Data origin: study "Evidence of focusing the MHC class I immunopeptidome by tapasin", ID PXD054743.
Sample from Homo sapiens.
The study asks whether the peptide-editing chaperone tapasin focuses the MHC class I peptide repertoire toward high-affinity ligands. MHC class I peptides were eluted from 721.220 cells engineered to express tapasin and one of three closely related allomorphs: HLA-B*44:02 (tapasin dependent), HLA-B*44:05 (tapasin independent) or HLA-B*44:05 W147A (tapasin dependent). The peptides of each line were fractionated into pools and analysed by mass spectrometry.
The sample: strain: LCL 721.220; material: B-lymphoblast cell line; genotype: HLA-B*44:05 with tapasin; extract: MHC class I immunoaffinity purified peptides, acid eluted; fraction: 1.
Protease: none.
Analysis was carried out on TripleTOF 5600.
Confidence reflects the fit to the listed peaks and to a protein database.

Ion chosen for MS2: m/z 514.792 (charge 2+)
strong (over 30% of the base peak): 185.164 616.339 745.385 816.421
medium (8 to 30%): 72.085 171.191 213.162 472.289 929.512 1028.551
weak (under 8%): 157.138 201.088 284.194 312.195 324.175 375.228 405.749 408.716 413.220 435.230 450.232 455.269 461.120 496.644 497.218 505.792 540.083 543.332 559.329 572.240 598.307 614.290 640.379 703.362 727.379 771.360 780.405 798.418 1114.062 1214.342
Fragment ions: 375.228 = y3 | 472.289 = y4 | 559.329 = y5 | 616.339 = y6 | 745.385 = y7 | 816.421 = y8 | 408.716 = y8^2 | 929.512 = y9 | 213.162 = b2 | 284.194 = b3 | 455.269 = y4-NH3 | 727.379 = y7-H2O | 798.418 = y8-H2O | 185.164 = a2 | 505.792 = p-H2O^2 | 201.088 = int(AE)
Matches:
  VLAEGSPRSL: confident, 99%
PTMs: none | Elemental formula: C44H77N13O15 | Share of listed intensity explained: 72% | Cleavages seen: 7 of 9 | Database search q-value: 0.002 | Protein match: Zinc finger protein 410 (ZNF410, Q86VK4) | Protein positions: 425-434 | Organism: Homo sapiens